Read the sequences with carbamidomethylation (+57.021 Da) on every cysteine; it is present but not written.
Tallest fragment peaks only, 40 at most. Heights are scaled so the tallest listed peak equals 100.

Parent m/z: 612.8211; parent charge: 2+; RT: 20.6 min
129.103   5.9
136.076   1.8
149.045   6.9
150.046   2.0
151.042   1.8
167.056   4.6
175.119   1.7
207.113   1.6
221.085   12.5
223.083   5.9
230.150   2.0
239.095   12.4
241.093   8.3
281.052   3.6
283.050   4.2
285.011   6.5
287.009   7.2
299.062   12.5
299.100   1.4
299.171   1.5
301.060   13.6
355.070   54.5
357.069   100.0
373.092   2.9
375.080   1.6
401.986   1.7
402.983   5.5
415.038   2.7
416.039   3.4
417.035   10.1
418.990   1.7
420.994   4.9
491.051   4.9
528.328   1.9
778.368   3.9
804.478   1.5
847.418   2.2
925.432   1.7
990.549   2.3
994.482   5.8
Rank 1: AYGEYLKPQR
Probability correct: 0.90
PTMs: none | Formula: C56H85N15O16 | Matched intensity: 3% | Cleavages seen: 4 of 9 | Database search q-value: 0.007 | Measured neutral mass: 1223.628 Da
Labelled peaks: 175.119 [y1], 528.328 [y4], 804.478 [y6], 990.549 [y8], 207.113 [a2], 136.076 [Y immonium]

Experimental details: Digestion of the proteins employed trypsin. The fragmentation method was HCD, and the measurements were made on LTQ Orbitrap Elite.